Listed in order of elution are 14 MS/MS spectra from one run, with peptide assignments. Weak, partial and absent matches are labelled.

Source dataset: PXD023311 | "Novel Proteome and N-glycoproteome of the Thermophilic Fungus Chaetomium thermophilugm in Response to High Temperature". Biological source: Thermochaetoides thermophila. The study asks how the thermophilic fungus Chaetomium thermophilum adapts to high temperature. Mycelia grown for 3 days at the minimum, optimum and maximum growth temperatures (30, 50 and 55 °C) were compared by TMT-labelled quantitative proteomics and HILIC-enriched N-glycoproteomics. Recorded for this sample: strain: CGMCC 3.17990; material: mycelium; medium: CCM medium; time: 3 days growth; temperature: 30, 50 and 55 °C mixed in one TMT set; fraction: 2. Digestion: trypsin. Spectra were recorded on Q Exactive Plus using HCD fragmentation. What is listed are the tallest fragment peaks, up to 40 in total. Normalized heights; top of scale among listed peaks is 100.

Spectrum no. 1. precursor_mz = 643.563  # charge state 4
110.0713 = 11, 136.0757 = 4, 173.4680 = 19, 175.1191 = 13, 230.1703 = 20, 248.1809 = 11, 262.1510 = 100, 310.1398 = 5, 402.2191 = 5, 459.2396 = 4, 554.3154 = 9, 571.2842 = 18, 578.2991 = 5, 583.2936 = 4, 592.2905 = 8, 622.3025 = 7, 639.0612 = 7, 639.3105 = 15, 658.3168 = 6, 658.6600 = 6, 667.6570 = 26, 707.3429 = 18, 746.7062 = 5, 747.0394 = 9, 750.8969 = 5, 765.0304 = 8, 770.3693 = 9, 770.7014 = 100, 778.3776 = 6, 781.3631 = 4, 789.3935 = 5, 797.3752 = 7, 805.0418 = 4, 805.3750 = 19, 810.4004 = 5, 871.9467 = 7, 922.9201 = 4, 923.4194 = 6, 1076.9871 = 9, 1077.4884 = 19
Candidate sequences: {"[TMT6plex]-SSSSEASSGNSQGK[TMT6plex]PEPPDSR with a sodium ion in place of a proton (+21.982 Da); the site is not settled": "40%"}
Labelled peaks: 175.1191 y1 +R, 262.1510 y2 +S, 571.2842 y5 +PPD, 810.4004 y13^2, 622.3025 y16^3 +ASS, 578.2991 b4, 707.3429 b5 +E, 778.3776 b6 +A, 639.0612 precursor-H2O^4, 639.3105 precursor-NH3^4, 310.1398 internal-PPD, 230.1703 intact tag

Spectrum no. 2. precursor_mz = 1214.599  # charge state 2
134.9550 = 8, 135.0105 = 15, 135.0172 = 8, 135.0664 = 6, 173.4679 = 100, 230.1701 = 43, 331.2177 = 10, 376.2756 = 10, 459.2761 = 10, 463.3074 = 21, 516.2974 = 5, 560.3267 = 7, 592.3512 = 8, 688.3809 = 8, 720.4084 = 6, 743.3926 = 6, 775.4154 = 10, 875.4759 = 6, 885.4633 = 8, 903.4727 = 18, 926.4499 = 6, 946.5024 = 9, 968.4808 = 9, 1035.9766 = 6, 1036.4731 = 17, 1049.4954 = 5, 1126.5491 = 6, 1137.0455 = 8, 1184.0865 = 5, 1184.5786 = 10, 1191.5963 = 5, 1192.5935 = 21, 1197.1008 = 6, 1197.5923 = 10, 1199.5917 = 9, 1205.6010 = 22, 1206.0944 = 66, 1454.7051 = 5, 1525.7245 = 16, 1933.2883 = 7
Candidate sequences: {"[TMT6plex]-TQTQSQPTNSASPEQESK[TMT6plex] plus a sodium ion in place of a proton (+21.982 Da), site not determined": "90%"}
Labelled peaks: 376.2756 y1 +K[TMT6plex], 463.3074 y2 +S, 592.3512 y3 +E, 720.4084 y4 +Q, 968.4808 y6 +PE[Cation:Na], 1126.5491 y8 +AS, 1525.7245 y12, 1049.4954 y17^2, 331.2177 b1 +[TMT6plex]-T, 459.2761 b2 +Q, 560.3267 b3 +T, 688.3809 b4 +Q, 775.4154 b5 +S, 903.4727 b6 +Q, 885.4633 b6-H2O, 875.4759 a6, 1205.6010 precursor-H2O^2, 1206.0944 precursor-NH3^2, 230.1701 intact tag

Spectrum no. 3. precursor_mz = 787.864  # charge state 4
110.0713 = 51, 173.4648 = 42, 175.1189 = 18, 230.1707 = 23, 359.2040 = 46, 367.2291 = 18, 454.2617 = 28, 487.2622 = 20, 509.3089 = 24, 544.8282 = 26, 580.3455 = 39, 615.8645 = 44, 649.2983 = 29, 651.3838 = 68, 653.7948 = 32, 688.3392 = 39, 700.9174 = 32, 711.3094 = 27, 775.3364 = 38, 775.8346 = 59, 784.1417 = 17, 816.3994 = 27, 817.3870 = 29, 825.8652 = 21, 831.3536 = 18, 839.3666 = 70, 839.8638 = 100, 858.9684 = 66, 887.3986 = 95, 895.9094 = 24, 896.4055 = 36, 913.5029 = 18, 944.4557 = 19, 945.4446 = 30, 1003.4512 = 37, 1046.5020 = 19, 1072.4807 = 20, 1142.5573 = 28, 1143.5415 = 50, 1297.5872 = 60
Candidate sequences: {"[TMT6plex]-HSPC[Carbamidomethyl]SQNHEN[Deamidated]EQLVDPTQQSNQPSR with an M+1 precursor": "60%", "[TMT6plex]-HSPC[Carbamidomethyl]SQNHEN[Deamidated]EQLVDPTQ[Deamidated]QSNQPSR": "15%", "[TMT6plex]-HSPC[Carbamidomethyl]SQNHEN[Deamidated]EQLVDPTQQ[Deamidated]SNQPSR": "10%"}
Labelled peaks, taking the likeliest candidate: 175.1189 y1 +R, 359.2040 y3 +PS, 487.2622 y4 +Q, 688.3392 y6 +SN, 816.3994 y7 +Q, 944.4557 y8 +Q, 1142.5573 y10 +PT, 367.2291 b1 +[TMT6plex]-H, 454.2617 b2 +S, 653.7948 b9^2, 711.3094 b10^2 +N[Deamidated], 775.8346 b11^2 +E, 839.8638 b12^2 +Q, 896.4055 b13^2 +L, 1003.4512 b15^2 +VD, 831.3536 b12-NH3^2, 887.3986 b13-H2O^2, 110.0713 immonium H, 230.1707 intact tag

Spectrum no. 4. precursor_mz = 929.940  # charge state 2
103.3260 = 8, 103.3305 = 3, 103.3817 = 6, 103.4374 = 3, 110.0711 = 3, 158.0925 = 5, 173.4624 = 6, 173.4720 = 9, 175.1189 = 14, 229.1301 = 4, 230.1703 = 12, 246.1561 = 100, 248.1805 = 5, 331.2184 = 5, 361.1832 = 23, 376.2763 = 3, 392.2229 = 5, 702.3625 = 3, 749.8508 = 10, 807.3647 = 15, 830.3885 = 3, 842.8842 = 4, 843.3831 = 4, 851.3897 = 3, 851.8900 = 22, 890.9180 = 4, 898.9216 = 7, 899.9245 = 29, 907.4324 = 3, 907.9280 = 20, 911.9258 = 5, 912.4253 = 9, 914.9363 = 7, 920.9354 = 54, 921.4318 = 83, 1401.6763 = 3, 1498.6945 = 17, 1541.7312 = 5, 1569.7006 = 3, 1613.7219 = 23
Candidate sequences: {"[TMT6plex]-TLGTAGGSSSQGGADDAR with a sodium ion in place of a proton (+21.982 Da) (unlocalised)": "40%"}
Labelled peaks: 175.1189 y1 +R, 246.1561 y2 +A, 361.1832 y3 +D, 331.2184 b1 +[TMT6plex]-T, 1498.6945 b15, 1613.7219 b16 +D, 158.0925 y1-NH3, 229.1301 y2-NH3, 920.9354 precursor-H2O^2, 921.4318 precursor-NH3^2, 230.1703 intact tag

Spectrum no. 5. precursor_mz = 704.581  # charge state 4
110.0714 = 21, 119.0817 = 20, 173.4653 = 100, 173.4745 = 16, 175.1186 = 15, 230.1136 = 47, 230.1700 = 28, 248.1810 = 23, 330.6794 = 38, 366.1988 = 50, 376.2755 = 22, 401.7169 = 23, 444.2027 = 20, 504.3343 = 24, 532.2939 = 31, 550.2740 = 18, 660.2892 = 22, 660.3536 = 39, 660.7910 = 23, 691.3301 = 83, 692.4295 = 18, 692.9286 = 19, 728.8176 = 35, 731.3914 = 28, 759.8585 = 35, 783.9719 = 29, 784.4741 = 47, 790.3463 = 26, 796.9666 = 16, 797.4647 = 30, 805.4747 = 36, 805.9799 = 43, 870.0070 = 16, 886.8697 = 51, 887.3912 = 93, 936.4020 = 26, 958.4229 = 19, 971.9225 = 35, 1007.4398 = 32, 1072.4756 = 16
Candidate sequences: {"[TMT6plex]-SSQQAAAAVSNDHPGANAPGESNNNR and a sodium ion in place of a proton (+21.982 Da), position not fixed by the fragments": "90%"}
Labelled peaks: 175.1186 y1 +R, 790.3463 y7, 887.3912 y8 +P, 444.2027 y8^2, 958.4229 y9 +A, 1072.4756 y10 +N, 886.8697 y17^2, 936.4020 y18^2 +V, 971.9225 y19^2 +A, 1007.4398 y20^2 +A, 532.2939 b3 +[TMT6plex]-SSQ, 660.3536 b4 +Q, 731.3914 b5 +A, 759.8585 b13^2, 110.0714 immonium H, 230.1700 intact tag

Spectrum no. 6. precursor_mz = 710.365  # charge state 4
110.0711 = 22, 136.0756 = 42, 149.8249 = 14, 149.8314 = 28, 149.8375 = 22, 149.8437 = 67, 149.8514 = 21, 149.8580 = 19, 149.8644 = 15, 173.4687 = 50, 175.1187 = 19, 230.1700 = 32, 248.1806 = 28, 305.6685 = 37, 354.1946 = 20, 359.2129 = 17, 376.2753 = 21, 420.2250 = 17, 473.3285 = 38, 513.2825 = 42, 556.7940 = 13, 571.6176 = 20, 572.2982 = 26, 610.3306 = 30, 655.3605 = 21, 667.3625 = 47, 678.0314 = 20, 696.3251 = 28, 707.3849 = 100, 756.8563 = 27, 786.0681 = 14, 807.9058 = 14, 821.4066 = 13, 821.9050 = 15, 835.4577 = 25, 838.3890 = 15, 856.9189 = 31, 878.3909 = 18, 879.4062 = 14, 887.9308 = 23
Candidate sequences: {"[TMT6plex]-EPGPGPAPSQYHH[Carbamidomethyl]APPPQPPPGPSR": "20%", "[TMT6plex]-EPGPGPAPSQYH[Carbamidomethyl]HAPPPQPPPGPSR": "20%"}
Positional isomers that this scan does not fully resolve.
Labelled peaks, taking the likeliest candidate: 175.1187 y1 +R, 305.6685 y6^2, 707.3849 y7 +P, 354.1946 y7^2, 359.2129 b1 +[TMT6plex]-E, 513.2825 b3 +PG, 610.3306 b4 +P, 667.3625 b5 +G, 835.4577 b7 +PA, 821.4066 b13^2, 856.9189 b14^2 +A, 571.6176 b14^3, 420.2250 internal-PPPQ, 110.0711 immonium H, 136.0756 immonium Y, 230.1700 intact tag, 821.9050 b13^2+i

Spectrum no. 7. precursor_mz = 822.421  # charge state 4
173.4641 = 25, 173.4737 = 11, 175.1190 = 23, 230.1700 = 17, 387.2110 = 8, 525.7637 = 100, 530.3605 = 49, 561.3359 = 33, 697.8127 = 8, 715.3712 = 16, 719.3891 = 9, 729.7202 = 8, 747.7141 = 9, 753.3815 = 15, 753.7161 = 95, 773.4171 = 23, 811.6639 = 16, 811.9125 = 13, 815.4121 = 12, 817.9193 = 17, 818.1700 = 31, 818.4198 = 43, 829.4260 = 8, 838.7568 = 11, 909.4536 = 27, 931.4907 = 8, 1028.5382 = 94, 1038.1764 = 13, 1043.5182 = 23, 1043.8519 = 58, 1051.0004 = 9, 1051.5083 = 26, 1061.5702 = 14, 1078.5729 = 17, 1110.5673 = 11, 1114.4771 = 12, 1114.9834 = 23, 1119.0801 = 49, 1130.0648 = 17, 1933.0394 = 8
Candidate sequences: {"[TMT6plex]-K[TMT6plex]K[TMT6plex]DEAQTSTSENDDPSAPDTITAR and a sodium ion in place of a proton (+21.982 Da), position not fixed by the fragments": "40%"}
Labelled peaks: 175.1190 y1 +R, 561.3359 y5, 773.4171 y7 +PD, 387.2110 y7^2, 931.4907 y9 +SA, 1028.5382 y10 +P, 697.8127 y13^2 +NDD[Cation:Na], 1114.4771 y21^2, 530.3605 b3^2 +[TMT6plex]-K[TMT6plex]K[TMT6plex]D, 1061.5702 b13^2, 1130.0648 b14^2 +D[Cation:Na], 753.7161 b14^3, 838.7568 b17^3 +PSA, 909.4536 b19^3 +PD, 817.9193 precursor-H2O^4, 818.1700 precursor-NH3^4, 230.1700 intact tag, 818.4198 precursor-NH3^4+i, 1114.9834 y21^2+i

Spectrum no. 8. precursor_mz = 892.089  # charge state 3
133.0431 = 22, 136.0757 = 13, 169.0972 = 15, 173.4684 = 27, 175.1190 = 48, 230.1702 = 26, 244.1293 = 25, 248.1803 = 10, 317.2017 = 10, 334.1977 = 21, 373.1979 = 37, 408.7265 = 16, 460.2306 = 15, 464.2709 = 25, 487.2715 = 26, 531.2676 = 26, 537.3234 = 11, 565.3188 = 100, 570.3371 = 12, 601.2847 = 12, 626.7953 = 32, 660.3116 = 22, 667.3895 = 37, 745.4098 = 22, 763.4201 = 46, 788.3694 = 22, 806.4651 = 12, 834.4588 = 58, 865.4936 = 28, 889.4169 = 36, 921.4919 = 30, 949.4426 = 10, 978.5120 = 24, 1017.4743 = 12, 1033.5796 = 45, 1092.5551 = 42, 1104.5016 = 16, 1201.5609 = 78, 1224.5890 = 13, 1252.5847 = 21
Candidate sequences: {"[TMT6plex]-AAN[Deamidated]GSGSSSN[Deamidated]GNGYDAPAPTPPGLQR": "45%", "[TMT6plex]-AAN[Deamidated]GSGSSSNGN[Deamidated]GYDAPAPTPPGLQR": "45%"}
Positional isomers that this scan does not fully resolve.
Labelled peaks, taking the likeliest candidate: 175.1190 y1 +R, 570.3371 y5, 667.3895 y6 +P, 334.1977 y6^2, 865.4936 y8 +PT, 1033.5796 y10 +PA, 487.2715 b3 +[TMT6plex]-AAN[Deamidated], 949.4426 b9, 136.0757 immonium Y, 230.1702 intact tag

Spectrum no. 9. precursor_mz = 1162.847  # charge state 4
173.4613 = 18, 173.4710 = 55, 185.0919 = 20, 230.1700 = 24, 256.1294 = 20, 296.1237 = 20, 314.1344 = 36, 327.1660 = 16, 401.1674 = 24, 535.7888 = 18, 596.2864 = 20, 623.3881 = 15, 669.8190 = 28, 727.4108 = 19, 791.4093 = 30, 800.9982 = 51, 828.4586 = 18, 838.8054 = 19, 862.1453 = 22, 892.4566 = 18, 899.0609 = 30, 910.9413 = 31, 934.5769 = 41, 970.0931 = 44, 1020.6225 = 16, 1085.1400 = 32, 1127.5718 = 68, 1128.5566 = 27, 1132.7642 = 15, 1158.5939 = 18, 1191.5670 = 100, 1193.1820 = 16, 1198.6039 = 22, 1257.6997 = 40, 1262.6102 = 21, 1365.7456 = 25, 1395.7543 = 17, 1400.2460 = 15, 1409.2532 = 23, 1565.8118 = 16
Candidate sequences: {"[TMT6plex]-K[TMT6plex]STK[TMT6plex]PIEEPVAATESEESESPTDPSAAPSDTPSM[Oxidation]ALTR with an M+1 precursor": "90%"}
Chemical formula: C188[13C]12H327N46[15N]3O74S; Monoisotopic mass: 4646.3365 Da
Labelled peaks: 791.4093 y7, 892.4566 y8 +T, 1191.5670 y11 +PSD, 596.2864 y11^2, 1262.6102 y12 +A, 1132.7642 b4, 800.9982 b8^2, 899.0609 b10^2 +PV, 934.5769 b11^2 +A, 623.3881 b11^3, 970.0931 b12^2 +A, 1020.6225 b13^2 +T, 1085.1400 b14^2 +E, 1193.1820 b16^2 +SE, 1257.6997 b17^2 +E, 838.8054 b17^3, 1365.7456 b19^2 +SE, 1409.2532 b20^2 +S, 1565.8118 b23^2 +PTD, 727.4108 y7-CH4SO, 828.4586 y8-CH4SO, 1127.5718 y11-CH4SO, 1198.6039 y12-CH4SO, 1400.2460 b20-H2O^2, 185.0919 internal-SP, 256.1294 internal-PSA, 296.1237 internal-ESP-H2O, 314.1344 internal-ESP, 327.1660 internal-PSAA, 401.1674 internal-SESP, 230.1700 intact tag

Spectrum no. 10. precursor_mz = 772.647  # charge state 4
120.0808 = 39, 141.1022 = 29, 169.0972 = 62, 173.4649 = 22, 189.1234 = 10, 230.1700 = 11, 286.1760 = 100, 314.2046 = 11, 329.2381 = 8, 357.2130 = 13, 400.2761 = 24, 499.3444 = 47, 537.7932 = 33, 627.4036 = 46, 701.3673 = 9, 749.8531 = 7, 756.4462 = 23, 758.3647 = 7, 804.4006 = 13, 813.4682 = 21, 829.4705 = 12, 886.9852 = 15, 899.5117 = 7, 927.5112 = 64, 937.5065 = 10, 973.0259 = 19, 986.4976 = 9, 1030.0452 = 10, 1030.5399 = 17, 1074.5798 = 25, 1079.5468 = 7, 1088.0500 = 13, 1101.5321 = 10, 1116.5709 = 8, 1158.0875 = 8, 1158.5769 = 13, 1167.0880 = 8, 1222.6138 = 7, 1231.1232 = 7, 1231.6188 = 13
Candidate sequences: {"[TMT6plex]-VAVQEGNFPEK[TMT6plex]DTAN[Deamidated]N[Deamidated]GTQQAAAPAV": "95%"}
Chemical formula: C127[13C]8H213N33[15N]2O47; Monoisotopic mass: 3086.5562 Da
Labelled peaks: 189.1234 y2 +AV, 286.1760 y3 +P, 357.2130 y4 +A, 329.2381 b1 +[TMT6plex]-V, 400.2761 b2 +A, 499.3444 b3 +V, 627.4036 b4 +Q, 756.4462 b5 +E, 813.4682 b6 +G, 927.5112 b7 +N, 1074.5798 b8 +F, 829.4705 b11^2 +PEK[TMT6plex], 886.9852 b12^2 +D, 937.5065 b13^2 +T, 973.0259 b14^2 +A, 1030.5399 b15^2 +N[Deamidated], 1088.0500 b16^2 +N[Deamidated], 1116.5709 b17^2 +G, 1167.0880 b18^2 +T, 1231.1232 b19^2 +Q, 1079.5468 b16-NH3^2, 1158.0875 b18-H2O^2, 1158.5769 b18-NH3^2, 1222.6138 b19-NH3^2, 899.5117 a7, 141.1022 internal-AP-CO, 169.0972 internal-AP, 120.0808 immonium F, 230.1700 intact tag, 1231.6188 b19^2+i

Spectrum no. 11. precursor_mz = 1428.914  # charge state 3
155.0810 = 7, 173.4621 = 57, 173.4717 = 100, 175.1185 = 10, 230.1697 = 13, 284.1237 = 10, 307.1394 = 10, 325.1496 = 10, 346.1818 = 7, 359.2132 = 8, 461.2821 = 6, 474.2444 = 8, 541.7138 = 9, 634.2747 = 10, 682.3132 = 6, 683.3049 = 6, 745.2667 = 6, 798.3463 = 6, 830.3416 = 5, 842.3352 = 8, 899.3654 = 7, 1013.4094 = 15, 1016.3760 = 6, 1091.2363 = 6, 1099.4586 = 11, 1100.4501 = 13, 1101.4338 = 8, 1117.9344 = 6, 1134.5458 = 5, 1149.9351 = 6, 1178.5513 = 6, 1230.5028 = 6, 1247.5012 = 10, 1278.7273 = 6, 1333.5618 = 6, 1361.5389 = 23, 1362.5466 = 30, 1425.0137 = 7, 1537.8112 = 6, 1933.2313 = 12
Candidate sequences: {"[TMT6plex]-EC[Carbamidomethyl]YC[Carbamidomethyl]GNSFN[Deamidated]PGSTLVAPGEC[Carbamidomethyl]SM[Oxidation]TC[Carbamidomethyl]MGASSQYC[Carbamidomethyl]GAGNR with an M+1 precursor": "90%"}
Chemical formula: C168[13C]4H264N49[15N]O64S7; Monoisotopic mass: 4282.7090 Da
Labelled peaks: 175.1185 y1 +R, 346.1818 y3 +GN, 474.2444 y5 +GA, 634.2747 y6 +C[Carbamidomethyl], 1099.4586 y10, 359.2132 b1 +[TMT6plex]-E, 682.3132 b3 +C[Carbamidomethyl]Y, 842.3352 b4 +C[Carbamidomethyl], 899.3654 b5 +G, 1013.4094 b6 +N, 1100.4501 b7 +S, 1247.5012 b8 +F, 1362.5466 b9 +N[Deamidated], 541.7138 y10-NH3^2, 284.1237 internal-PGE, 230.1697 intact tag

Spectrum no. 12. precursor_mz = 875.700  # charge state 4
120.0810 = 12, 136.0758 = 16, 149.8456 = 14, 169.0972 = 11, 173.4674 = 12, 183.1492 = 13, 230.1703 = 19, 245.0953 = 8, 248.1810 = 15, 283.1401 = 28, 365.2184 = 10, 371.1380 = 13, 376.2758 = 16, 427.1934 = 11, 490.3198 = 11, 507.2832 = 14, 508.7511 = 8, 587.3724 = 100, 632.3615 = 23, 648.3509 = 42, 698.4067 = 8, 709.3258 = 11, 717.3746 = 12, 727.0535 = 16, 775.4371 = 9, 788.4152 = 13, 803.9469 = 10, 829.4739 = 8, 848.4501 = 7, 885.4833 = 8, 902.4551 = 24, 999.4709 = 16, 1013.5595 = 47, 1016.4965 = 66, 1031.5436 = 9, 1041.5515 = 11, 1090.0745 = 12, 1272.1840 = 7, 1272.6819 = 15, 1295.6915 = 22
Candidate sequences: {"[TMT6plex]-ASNTNANNPM[Oxidation]GSLGAAAGFPIPGQPSNQPGGK[TMT6plex] with an M+3 precursor": "90%"}
Chemical formula: C143[13C]8H240N42[15N]2O49S; Monoisotopic mass: 3495.7571 Da
Labelled peaks: 376.2758 y1 +K[TMT6plex], 490.3198 y3 +GG, 587.3724 y4 +P, 829.4739 y6 +NQ, 1013.5595 y8 +PS, 507.2832 y8^2, 1295.6915 y11 +PGQ, 648.3509 y11^2, 717.3746 b5, 788.4152 b6 +A, 902.4551 b7 +N, 1016.4965 b8 +N, 698.4067 y5-NH3, 999.4709 b8-NH3, 245.0953 internal-PM[Oxidation], 283.1401 internal-PGQ, 365.2184 internal-PIPG, 427.1934 internal-QPSN, 120.0810 immonium F, 230.1703 intact tag

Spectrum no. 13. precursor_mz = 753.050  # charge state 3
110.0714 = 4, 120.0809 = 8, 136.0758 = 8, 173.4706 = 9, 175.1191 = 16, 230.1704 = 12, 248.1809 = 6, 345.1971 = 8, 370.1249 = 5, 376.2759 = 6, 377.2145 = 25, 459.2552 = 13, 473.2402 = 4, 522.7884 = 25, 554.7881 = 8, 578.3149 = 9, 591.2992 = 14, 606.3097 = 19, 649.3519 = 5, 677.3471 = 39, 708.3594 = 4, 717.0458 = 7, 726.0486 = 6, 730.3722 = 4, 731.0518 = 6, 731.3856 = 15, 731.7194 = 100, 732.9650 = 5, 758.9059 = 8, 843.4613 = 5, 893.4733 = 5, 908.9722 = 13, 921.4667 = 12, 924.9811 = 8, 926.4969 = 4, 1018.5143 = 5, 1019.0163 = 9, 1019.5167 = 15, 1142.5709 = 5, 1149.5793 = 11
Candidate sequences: {"[TMT6plex]-DNFAPFIDTM[Oxidation]LRPN[Deamidated]TTR with an M+2 precursor": "65%"}
Labelled peaks: 175.1191 y1 +R, 377.2145 y3 +TT, 345.1971 b1 +[TMT6plex]-D, 606.3097 b3 +NF, 677.3471 b4 +A, 921.4667 b6 +PF, 1149.5793 b8 +ID, 578.3149 a3, 649.3519 a4, 893.4733 a6, 731.0518 precursor-CH4SO^3, 473.2402 internal-PFID, 120.0809 immonium F, 230.1704 intact tag, 731.3856 precursor-CH4SO^3+i, 731.7194 precursor-CH4SO^3+2i

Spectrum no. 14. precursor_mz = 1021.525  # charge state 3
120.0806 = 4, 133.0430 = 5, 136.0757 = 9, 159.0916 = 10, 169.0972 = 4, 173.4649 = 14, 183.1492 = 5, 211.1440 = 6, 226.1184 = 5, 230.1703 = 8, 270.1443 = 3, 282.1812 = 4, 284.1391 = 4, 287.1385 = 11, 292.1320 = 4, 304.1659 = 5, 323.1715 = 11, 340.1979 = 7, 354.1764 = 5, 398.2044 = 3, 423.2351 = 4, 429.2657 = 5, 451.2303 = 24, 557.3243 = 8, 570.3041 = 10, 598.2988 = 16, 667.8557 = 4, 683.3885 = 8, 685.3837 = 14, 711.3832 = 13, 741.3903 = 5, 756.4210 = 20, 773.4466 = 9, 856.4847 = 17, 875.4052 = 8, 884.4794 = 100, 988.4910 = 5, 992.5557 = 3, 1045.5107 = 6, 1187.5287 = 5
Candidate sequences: {"[TMT6plex]-AQQQAQPPQQFLPLAPATQN[Deamidated]GEGQWV": "80%"}
Labelled peaks: 304.1659 y2 +WV, 1187.5287 y11, 429.2657 b2 +[TMT6plex]-AQ, 557.3243 b3 +Q, 685.3837 b4 +Q, 756.4210 b5 +A, 884.4794 b6 +Q, 856.4847 a6, 169.0972 internal-AP, 183.1492 internal-LP-CO, 211.1440 internal-LP, 226.1184 internal-QP, 270.1443 internal-PAT, 282.1812 internal-PLA, 323.1715 internal-QPP, 354.1764 internal-PQQ, 398.2044 internal-PATQ, 451.2303 internal-QPPQ, 598.2988 internal-PPQQF, 711.3832 internal-PPQQFL, 120.0806 immonium F, 159.0916 immonium W, 230.1703 intact tag